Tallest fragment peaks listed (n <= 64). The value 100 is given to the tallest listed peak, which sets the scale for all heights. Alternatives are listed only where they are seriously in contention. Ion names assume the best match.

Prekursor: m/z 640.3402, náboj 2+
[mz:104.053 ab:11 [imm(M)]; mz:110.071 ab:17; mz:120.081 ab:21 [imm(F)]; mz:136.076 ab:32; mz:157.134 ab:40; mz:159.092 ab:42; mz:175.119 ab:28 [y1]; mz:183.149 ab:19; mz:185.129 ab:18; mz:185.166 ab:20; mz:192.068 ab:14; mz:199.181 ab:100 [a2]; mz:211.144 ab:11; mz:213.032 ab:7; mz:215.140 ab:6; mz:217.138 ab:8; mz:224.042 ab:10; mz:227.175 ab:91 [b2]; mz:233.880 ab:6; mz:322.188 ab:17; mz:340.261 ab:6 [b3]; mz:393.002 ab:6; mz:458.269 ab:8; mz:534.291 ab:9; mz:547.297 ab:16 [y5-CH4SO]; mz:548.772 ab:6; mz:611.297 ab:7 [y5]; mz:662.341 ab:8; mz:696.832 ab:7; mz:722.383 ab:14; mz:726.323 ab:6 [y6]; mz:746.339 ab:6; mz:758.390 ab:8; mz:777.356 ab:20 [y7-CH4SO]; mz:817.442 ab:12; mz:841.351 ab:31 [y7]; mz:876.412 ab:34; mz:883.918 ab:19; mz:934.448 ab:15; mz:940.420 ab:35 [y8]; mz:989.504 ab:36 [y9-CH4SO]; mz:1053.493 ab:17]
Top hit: ILIVDDAAFM[Oxidation]R (very high)
Modifications: oxidation on M10
Error: +1.3 ppm
Share of listed intensity explained: 48%
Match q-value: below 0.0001
Order taken from the database: A7-M10

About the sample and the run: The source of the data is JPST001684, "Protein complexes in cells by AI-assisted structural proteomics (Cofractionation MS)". The sample under study is from Bacillus subtilis subsp. subtilis str. 168. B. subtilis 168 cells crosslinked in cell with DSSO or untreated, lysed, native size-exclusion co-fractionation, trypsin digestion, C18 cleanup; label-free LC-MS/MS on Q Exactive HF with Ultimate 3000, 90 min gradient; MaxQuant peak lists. Peptides were produced with trypsin as the protease.